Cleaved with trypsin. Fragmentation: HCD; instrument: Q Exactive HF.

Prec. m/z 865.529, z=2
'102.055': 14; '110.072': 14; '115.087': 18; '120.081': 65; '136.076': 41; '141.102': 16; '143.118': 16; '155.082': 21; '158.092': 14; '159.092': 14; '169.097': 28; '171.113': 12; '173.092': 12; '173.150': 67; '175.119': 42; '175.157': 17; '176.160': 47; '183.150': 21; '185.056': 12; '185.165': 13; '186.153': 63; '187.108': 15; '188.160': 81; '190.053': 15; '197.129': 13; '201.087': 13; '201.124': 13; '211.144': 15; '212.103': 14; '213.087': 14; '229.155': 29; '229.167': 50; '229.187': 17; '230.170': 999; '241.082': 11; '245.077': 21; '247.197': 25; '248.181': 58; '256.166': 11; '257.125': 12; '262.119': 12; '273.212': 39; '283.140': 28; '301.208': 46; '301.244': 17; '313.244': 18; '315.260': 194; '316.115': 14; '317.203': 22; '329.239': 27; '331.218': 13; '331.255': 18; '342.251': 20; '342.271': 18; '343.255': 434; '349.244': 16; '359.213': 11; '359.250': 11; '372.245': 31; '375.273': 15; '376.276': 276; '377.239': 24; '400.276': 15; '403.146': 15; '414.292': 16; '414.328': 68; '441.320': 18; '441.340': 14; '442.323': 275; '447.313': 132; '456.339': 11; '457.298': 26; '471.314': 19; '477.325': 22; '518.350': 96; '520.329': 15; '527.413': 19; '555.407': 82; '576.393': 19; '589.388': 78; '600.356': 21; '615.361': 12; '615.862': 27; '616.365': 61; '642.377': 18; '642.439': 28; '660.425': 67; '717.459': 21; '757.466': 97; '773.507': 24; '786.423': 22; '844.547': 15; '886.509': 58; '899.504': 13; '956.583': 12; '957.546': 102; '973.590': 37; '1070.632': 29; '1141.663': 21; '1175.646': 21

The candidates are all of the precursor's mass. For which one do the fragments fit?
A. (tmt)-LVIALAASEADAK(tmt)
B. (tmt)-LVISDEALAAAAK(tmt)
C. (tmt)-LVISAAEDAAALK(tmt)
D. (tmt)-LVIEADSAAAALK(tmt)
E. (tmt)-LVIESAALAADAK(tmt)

B - (tmt)-LVISDEALAAAAK(tmt). b and y ions that find a matching peak: 6 for A, 18 for B, 6 for C, 7 for D and 6 for E.

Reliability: confident, 99%
Matched peaks:
| m/z | ion |
|---|---|
| 376.276 | y1 |
| 447.313 | y2 |
| 518.350 | y3 |
| 589.388 | y4 |
| 660.425 | y5 |
| 773.507 | y6 |
| 844.547 | y7 |
| 973.590 | y8 |
| 1175.646 | y10 |
| 343.255 | b1 |
| 442.323 | b2 |
| 555.407 | b3 |
| 642.439 | b4 |
| 757.466 | b5 |
| 886.509 | b6 |
| 957.546 | b7 |
| 1070.632 | b8 |
| 1141.663 | b9 |
| 359.250 | y1-NH3 |
| 315.260 | a1 |
| 414.328 | a2 |
| 527.413 | a3 |
| 173.092 | internal-EA-CO |
| 201.087 | internal-EA |
| 201.124 | internal-IS |
| 245.077 | internal-DE |
| 256.166 | internal-ALA |
| 316.115 | internal-DEA |
| 403.146 | internal-SDEA |
| 102.055 | imm. E |
| 230.170 | cleaved tag |